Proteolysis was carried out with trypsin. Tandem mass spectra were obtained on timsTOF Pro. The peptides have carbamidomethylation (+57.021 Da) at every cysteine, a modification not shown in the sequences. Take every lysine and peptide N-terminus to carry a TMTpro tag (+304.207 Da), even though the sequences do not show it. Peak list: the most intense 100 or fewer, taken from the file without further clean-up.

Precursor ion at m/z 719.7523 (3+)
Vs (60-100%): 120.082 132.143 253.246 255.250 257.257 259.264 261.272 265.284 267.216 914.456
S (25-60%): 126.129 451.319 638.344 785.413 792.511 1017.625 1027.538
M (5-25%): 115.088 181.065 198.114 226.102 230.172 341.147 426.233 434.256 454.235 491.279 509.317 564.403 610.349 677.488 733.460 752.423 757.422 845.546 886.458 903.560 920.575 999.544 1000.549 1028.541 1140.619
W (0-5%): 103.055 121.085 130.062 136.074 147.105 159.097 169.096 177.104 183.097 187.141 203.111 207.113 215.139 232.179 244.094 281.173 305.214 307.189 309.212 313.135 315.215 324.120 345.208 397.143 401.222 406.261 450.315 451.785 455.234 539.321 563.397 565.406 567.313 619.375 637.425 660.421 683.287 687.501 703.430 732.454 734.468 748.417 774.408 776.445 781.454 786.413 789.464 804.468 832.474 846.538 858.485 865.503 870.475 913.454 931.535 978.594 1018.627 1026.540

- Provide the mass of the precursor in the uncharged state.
  Evaluating 3 × (m/z − 1.00728) gives 2156.235 Da.

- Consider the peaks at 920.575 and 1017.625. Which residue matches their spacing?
  The distance between the peaks is 97.050, which fits the residue mass of proline (P), 97.053.

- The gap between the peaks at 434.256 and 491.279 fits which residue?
  Gap of 57.023 observed, consistent with residue mass 57.021 for glycine (G).

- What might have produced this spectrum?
  EGFFELIPQDLIK
Est. probability: 99%
Other possibilities: none in contention

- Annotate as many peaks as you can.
  914.456 [b5] | 132.143 [tag reporter] | 120.082 [Imm-F] | 126.129 [tag reporter] | 638.344 [b3] | 1027.538 [b6] | 785.413 [b4] | 1017.625 [y6] | 792.511 [y4] | 451.319 [y1] | 564.403 [y2] | 886.458 [a5] | 677.488 [y3] | 999.544 [a6] | 341.147 [internal-PQD] | 1140.619 [b7] | 610.349 [a3] | 920.575 [y5] | 491.279 [b2] | 1000.549 [a6 M+1] | 509.317 [y6(2+)] | 757.422 [a4] | 1028.541 [b6 M+1] | 434.256 [b1] | 121.085 [Imm-F M+1] | 565.406 [y2 M+1] | 451.785 [y5-H2O(2+)] | 786.413 [b4 M+1] | 406.261 [a1] | 567.313 [internal-PQDLI] | 1018.627 [y6 M+1] | 305.214 [tag ion]

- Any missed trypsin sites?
  No missed sites.

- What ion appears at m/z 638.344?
  Assignment for m/z 638.344: b3, i.e. the first 3 residues (EGF), charge 1+.